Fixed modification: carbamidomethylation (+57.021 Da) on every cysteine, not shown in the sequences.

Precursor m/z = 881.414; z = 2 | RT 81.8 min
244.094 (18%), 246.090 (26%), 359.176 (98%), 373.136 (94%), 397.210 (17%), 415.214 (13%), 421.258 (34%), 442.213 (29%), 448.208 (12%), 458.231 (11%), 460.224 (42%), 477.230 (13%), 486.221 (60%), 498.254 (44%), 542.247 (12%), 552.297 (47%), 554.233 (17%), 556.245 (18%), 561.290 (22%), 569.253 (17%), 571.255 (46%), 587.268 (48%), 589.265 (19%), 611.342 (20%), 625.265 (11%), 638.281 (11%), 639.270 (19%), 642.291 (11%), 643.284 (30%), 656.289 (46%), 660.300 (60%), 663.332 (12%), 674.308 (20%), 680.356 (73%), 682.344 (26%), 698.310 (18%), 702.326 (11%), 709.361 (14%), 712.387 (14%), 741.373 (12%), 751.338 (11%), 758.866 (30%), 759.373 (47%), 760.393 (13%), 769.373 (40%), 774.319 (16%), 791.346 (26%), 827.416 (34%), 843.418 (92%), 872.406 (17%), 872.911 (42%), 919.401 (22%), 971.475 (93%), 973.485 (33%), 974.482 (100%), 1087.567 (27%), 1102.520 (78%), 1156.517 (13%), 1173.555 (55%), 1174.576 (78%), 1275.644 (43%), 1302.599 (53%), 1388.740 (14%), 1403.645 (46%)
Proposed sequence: NMLTEAMQFQM[+15.9949]FVR [near certain]
Chemical formula: C76H120N20O22S3
Calculated mass: 1760.8048 Da
Bond coverage: 8 of 13
Observed mass: 1760.813 Da
Order taken from the database: N1-M2, F9-M11, F12-R14
What each peak is:
421.258 → y(3)
843.418 → y(6)
971.475 → y(7)
1102.520 → y(8)
1173.555 → y(9)
1302.599 → y(10)
1403.645 → y(11)
702.326 → y(11)^2
758.866 → y(12)^2
246.090 → b(2)
359.176 → b(3)
460.224 → b(4)
589.265 → b(5)
660.300 → b(6)
791.346 → b(7)
919.401 → b(8)
1156.517 → y(9)-NH3
442.213 → b(4)-H2O
571.255 → b(5)-H2O
642.291 → b(6)-H2O
643.284 → b(6)-NH3
774.319 → b(7)-NH3
872.406 → parent-H2O^2
759.373 → y(12)^2 M+1

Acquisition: The sample was prepared from Adineta vaga. The sample: material: whole animal soluble protein extract. Peptides were produced with trypsin as the protease. Which instrument? timsTOF Pro.